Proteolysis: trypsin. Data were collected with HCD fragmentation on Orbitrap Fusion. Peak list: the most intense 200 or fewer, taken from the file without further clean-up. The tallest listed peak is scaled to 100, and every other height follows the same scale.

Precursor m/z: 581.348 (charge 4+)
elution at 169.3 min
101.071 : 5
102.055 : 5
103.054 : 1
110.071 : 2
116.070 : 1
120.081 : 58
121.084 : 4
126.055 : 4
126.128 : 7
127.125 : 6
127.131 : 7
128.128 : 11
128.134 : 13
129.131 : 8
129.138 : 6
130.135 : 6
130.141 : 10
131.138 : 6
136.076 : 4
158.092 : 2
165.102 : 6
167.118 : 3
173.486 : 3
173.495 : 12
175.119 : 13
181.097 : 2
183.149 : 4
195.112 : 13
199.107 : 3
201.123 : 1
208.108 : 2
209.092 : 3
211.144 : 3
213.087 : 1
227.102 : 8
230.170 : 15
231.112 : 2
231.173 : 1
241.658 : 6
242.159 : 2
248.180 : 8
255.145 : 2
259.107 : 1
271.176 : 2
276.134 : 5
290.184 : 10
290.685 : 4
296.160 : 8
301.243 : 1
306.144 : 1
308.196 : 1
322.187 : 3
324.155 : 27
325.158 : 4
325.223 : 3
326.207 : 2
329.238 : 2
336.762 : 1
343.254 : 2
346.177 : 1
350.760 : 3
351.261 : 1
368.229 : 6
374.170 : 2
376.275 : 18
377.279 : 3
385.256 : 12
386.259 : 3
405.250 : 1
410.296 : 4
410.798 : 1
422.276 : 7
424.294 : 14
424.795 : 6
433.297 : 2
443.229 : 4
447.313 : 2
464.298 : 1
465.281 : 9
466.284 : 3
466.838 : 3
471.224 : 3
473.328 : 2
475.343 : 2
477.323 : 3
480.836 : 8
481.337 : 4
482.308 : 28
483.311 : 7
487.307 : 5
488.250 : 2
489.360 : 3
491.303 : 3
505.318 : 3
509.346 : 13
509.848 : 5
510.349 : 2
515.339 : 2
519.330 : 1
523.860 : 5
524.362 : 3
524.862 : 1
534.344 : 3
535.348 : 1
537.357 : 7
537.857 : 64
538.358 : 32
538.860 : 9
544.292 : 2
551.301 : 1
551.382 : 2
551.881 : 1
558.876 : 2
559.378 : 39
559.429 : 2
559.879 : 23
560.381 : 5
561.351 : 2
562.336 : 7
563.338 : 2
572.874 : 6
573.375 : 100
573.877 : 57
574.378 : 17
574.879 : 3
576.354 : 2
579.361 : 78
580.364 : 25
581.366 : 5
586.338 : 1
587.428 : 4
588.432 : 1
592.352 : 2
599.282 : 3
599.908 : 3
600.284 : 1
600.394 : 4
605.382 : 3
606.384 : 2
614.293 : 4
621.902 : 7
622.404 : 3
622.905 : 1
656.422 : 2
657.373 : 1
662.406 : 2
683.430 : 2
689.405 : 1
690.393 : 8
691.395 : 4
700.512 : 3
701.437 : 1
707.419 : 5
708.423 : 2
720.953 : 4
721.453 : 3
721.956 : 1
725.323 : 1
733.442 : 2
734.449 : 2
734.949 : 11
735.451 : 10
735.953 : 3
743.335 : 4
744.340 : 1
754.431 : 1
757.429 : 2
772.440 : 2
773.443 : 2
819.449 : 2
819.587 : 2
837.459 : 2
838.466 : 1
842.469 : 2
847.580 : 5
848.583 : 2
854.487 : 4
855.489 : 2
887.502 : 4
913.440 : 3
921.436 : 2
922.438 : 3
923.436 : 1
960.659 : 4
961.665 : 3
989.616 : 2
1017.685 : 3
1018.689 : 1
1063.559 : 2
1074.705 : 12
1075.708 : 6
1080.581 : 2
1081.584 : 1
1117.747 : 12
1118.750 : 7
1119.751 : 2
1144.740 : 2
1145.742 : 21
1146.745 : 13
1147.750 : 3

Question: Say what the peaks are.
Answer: imm(Q) 101.071; imm(E) 102.055; imm(F) 120.081; imm(F) M+1 121.084; tag reporter 126.128; tag reporter 127.125; tag reporter 127.131; tag reporter 128.128; tag reporter 128.134; tag reporter 129.131; tag reporter 129.138; tag reporter 130.135; tag reporter 130.141; tag reporter 131.138; y1-NH3 158.092; internal PP-CO 167.118; y1 175.119; internal PL-CO 183.149; internal PP 195.112; internal PE-CO 199.107; internal PE-H2O 209.092; internal PL 211.144; internal PE 227.102; cleaved tag 230.170; cleaved tag M+1 231.173; y4++ 241.658; y4++ M+1 242.159; y2-NH3 271.176; internal FQ 276.134; y5++ 290.184; y5++ M+1 290.685; internal PPE-H2O 306.144; internal PPL 308.196; internal PPE 324.155; internal PPE M+1 325.158; b2++ 350.760; b2++ M+1 351.261; y3-NH3 368.229; internal PEF 374.170; y3 385.256; y3 M+1 386.259; internal PPPL 405.250; b3++ 424.294; b3++ M+1 424.795; y4-H2O 464.298; y4-NH3 465.281; y4-NH3 M+1 466.284; internal PPEF 471.224; b4++ 480.836; b4++ M+1 481.337; y4 482.308; y4 M+1 483.311; b5++ 509.346; b5++ M+1 509.848; b5++ M+2 510.349; b6++ 537.857; b6++ M+1 538.358; b6++ M+2 538.860; a1 559.429; y5-NH3 562.336; y5-NH3 M+1 563.338; b7++ 573.375; b7++ M+1 573.877; b7++ M+2 574.378; b7++ M+3 574.879; y5 579.361; y5 M+1 580.364; y5 M+2 581.366; b1 587.428; b1 M+1 588.432; internal PPEFQ 599.282; internal PPEFQ M+1 600.284; b8++ 621.902; b8++ M+1 622.404; b8++ M+2 622.905; y6-NH3 690.393; y6-NH3 M+1 691.395; b2 700.512; y6 707.419; y6 M+1 708.423; b10++ 734.949; b10++ M+1 735.451; b10++ M+2 735.953; a3 819.587; y7-NH3 837.459; y7-NH3 M+1 838.466; b3 847.580; b3 M+1 848.583; y7 854.487; y7 M+1 855.489; b4 960.659; b4 M+1 961.665; b5 1017.685; b5 M+1 1018.689; y9-NH3 1063.559; b6 1074.705; b6 M+1 1075.708; y9 1080.581; y9 M+1 1081.584; a7 1117.747; a7 M+1 1118.750; a7 M+2 1119.751; b7 1145.742; b7 M+1 1146.745; b7 M+2 1147.750

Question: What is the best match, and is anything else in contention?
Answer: (tmt)-K(tmt)LFIGGAPPEFQPPPLR 99%

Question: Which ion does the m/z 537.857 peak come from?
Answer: Peak at m/z 537.857, assigned b6++: the first 6 residues (KLFIGG), charge 2+.

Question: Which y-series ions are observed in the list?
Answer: y1, y3, y4, y5, y6, y7 and y9.